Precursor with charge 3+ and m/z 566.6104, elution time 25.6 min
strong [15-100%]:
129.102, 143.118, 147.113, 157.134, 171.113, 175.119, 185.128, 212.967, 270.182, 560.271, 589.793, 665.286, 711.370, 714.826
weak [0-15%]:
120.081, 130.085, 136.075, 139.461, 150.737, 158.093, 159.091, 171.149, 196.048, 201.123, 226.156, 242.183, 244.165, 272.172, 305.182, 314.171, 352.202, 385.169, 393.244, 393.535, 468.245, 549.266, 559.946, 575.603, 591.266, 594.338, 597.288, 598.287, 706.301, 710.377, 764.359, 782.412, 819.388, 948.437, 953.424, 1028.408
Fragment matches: 136.08 = Y immonium; 143.12 = a2; 158.09 = y1-NH3; 171.11 = b2; 175.12 = y1; 226.16 = internal PK; 242.18 = a3; 270.18 = b3; 589.79 = y9++; 594.34 = y4; 665.29 = y10++; 714.83 = y11++; 764.36 = y12++; 953.42 = y7
Best candidate: AVVVC[Trioxidation]PKDEDYKQR
Confidence: 0.90
Precursor mass error: +0.2 ppm
Intensity explained: 45%
Bonds covered: 7 of 13
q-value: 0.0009
From protein: Heterogeneous nuclear ribonucleoprotein U (HNRNPU, A2VDN7)
Species: Bos taurus
Measured neutral mass: 1696.809 Da
Stretches of unproven order: A1-V2, P6-K7, D8-D10, Y11-Q13

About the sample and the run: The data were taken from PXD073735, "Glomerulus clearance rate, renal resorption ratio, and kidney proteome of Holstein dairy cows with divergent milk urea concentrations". The material is from Bos taurus. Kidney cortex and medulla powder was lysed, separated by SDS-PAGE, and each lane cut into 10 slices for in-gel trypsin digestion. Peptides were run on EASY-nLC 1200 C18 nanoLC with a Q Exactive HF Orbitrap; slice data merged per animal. Sample details: strain: German Holstein; material: kidney cortex and medulla; medium: total mixed ration, 15% crude protein. Digestion was done with trypsin. The measurements were made on Q Exactive HF.